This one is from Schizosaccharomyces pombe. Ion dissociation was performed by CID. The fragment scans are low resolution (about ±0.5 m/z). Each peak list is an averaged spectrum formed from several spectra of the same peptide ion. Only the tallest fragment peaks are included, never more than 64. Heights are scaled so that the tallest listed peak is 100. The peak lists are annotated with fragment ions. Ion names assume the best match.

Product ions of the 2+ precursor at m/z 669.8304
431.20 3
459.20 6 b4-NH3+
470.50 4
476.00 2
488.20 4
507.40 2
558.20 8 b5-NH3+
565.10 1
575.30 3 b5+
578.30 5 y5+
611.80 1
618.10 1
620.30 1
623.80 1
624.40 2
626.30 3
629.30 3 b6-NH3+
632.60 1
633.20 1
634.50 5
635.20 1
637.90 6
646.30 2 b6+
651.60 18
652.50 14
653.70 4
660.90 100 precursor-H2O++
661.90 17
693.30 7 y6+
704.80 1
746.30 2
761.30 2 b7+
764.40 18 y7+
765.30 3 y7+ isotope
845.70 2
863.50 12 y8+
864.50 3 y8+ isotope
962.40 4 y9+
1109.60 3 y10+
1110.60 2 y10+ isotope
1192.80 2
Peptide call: QTFVVADSTNEK
Posterior probability: 99%
Other possibilities: none close
Modifications: none
Monoisotopic mass: 1337.6463 Da
Explained intensity: 64%
Order not fixed by the main ion series: Q1-T2, S8-K12